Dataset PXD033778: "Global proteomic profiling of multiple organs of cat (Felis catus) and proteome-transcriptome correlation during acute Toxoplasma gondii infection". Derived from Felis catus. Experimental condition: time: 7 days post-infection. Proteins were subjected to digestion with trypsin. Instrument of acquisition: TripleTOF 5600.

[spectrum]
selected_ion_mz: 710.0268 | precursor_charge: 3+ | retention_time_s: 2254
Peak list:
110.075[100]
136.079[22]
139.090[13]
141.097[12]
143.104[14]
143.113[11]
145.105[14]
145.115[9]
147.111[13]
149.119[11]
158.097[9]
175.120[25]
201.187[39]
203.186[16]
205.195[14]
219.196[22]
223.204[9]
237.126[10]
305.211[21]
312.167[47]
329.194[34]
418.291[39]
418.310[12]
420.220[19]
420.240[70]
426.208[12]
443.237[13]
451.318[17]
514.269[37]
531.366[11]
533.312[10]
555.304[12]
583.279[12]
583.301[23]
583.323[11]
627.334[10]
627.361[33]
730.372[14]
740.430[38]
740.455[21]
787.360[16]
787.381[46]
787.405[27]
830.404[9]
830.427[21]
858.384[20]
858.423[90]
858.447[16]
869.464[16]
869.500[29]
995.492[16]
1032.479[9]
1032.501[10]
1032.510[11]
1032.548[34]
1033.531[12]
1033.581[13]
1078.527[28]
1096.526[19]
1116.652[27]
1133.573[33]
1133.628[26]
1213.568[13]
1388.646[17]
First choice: [+304.2054]-DYFGAHTYELLANPGR
Reliability: 0.99
Modifications: an iTRAQ 8-plex tag on the N-terminus
Matched intensity: 47%
Cleavages seen: 14 of 15
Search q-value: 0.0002
Source protein: 6-phosphogluconate dehydrogenase, decarboxylating (PGD, A0ABI8A0Y7)
Neutral mass: 2127.059 Da
Order taken from the database: P14-G15
Peak identities:
- 858.423: b5
- 420.240: b1
- 312.167: y3-NH3
- 740.430: y7
- 514.269: y5
- 1032.548: y9
- 329.194: y3
- 627.361: y6
- 1133.573: y10
- 869.500: y8
- 1078.527: b7-H2O
- 787.405: b4
- 175.120: y1
- 583.301: b2
- 305.211: tag ion
- 1096.526: b7
- 1388.646: b9
- 995.492: b6
- 730.372: b3
- 443.237: y4
- 426.208: y4-NH3
- 555.304: a2